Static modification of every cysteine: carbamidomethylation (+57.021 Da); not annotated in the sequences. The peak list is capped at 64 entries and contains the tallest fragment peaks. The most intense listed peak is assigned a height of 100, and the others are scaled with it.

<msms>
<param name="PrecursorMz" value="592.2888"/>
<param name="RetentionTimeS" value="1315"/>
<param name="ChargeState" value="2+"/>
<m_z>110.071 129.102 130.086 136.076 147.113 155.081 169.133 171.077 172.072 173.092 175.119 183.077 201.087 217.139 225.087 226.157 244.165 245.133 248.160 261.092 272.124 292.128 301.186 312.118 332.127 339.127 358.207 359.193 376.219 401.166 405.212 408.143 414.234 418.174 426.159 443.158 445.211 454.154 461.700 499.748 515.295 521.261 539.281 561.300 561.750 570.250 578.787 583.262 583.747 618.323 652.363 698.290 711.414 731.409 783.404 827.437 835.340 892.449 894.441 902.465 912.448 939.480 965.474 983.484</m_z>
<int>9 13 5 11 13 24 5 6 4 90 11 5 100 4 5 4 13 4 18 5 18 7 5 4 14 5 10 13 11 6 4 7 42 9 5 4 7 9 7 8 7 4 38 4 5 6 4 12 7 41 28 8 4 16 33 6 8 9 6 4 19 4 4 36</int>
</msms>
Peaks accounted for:
| m/z | ion |
|---|---|
| 147.11 | y1 +K |
| 248.16 | y2 +T |
| 376.22 | y3 +Q |
| 539.28 | y4 +Y |
| 652.36 | y5 +L |
| 783.40 | y6 +M |
| 912.45 | y7 +E |
| 983.48 | y8 +A |
| 201.09 | b2 +AE |
| 272.12 | b3 +A |
| 401.17 | b4 +E |
| 129.10 | y1-H2O |
| 130.09 | y1-NH3 |
| 358.21 | y3-H2O |
| 359.19 | y3-NH3 |
| 894.44 | y7-H2O |
| 965.47 | y8-H2O |
| 183.08 | b2-H2O |
| 173.09 | a2 |
| 217.14 | int(ML-CO) |
| 245.13 | int(ML) |
| 261.09 | int(EM) |
| 292.13 | int(YQ) |
| 332.13 | int(AEM) |
| 405.21 | int(LYQ) |
| 445.21 | int(AEML) |
| 136.08 | Y immonium |
Shortlist:
1) AEAEMLYQTK (confident)
Formula: C51H82N12O18S | Error: +3.4 ppm | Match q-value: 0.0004 | Source protein: Keratin, type II cytoskeletal 78 (KRT78, A6QNX5) | Location: 292-301 | Protein's organism: Bos taurus

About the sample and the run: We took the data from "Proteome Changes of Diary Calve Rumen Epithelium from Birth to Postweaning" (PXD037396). Taxon: Bos taurus. The sample: strain: Holstein; material: rumen epithelium. Enzyme used for proteolysis: trypsin. The instrument was Q Exactive HF, and the fragmentation method was HCD.